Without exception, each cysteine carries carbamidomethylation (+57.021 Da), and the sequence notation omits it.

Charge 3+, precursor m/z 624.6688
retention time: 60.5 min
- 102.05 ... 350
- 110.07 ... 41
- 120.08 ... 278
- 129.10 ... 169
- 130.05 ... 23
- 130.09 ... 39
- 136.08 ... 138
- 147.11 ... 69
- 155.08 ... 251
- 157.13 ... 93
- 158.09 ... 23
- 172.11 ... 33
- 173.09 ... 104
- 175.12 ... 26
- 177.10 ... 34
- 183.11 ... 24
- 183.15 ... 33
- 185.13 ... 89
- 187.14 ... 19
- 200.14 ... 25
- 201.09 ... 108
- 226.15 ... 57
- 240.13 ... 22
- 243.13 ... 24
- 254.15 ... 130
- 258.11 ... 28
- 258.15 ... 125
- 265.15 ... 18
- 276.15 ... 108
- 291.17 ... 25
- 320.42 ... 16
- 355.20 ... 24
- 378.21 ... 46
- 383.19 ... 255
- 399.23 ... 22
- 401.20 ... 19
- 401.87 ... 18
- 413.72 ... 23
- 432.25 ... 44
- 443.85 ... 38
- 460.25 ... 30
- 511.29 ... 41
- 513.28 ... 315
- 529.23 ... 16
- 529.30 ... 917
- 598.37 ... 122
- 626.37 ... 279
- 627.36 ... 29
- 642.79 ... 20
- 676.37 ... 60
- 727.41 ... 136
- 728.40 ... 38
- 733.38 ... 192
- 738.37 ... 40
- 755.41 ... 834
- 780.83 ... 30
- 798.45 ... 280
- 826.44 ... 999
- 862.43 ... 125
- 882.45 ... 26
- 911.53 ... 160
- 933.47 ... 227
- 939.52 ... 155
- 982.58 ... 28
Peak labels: 147.11 -> y1 +K, 276.15 -> y2 +E, 432.25 -> y4 +GV, 529.30 -> y5 +P, 265.15 -> y5 2+, 676.37 -> y6 +F, 733.38 -> y7 +G, 862.43 -> y8 +E, 933.47 -> y9 +A, 399.23 -> b3 +RLE, 513.28 -> b4 +N, 626.37 -> b5 +L, 755.41 -> b6 +E, 378.21 -> b6 2+, 826.44 -> b7 +A, 413.72 -> b7 2+, 939.52 -> b8 +I, 129.10 -> y1-H2O, 130.09 -> y1-NH3, 258.15 -> y2-H2O, 511.29 -> y5-H2O, 738.37 -> b6-NH3, 598.37 -> a5, 727.41 -> a6, 798.45 -> a7, 911.53 -> a8, 155.08 -> int(PG), 157.13 -> int(AI-CO), 173.09 -> int(EA-CO), 185.13 -> int(AI), 201.09 -> int(EA), 243.13 -> int(LE), 254.15 -> int(PGV), 258.11 -> int(AEG), 383.19 -> int(PGVE), 120.08 -> Imm-F
Interpretation: RLENLEAIAEGFPGVEK, probability 0.99
Modifications: none; Elemental formula: C83H134N22O27; Error: +3.0 ppm; Share of listed intensity explained: 85%; Bond coverage: 13 of 16; Protein match: Ribonuclease Y (rny, A0A0B7GVG2); Order not shown by the fragments: R1-E3, G14-V15

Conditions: Sample details: material: cell pellet. Digestion protease: trypsin. MS instrument: Q Exactive.